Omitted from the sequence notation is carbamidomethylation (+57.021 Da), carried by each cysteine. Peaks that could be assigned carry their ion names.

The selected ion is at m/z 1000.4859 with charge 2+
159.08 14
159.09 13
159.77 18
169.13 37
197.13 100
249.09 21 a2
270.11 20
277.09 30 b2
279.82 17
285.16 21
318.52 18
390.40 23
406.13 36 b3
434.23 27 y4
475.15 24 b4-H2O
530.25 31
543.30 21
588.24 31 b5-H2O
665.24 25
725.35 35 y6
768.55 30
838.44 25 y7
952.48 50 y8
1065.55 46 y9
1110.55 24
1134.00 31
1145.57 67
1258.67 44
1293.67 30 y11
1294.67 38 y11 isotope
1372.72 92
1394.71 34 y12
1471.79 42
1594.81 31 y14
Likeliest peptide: M[+15.9949]EESLTDIINLYQASEK [secure, 99%]
Molecular formula: C85H138N20O33S; Intensity explained: 40%; Bond coverage: 9 of 16; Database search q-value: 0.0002; Species: Anaerostipes caccae

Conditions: The study's record names Anaerostipes caccae and Pseudoramibacter alactolyticus. Recorded for this sample: material: cells; time: mid-exponential phase. The protein sample was treated with trypsin for digestion. Precursors were fragmented using HCD; instrument: Q Exactive.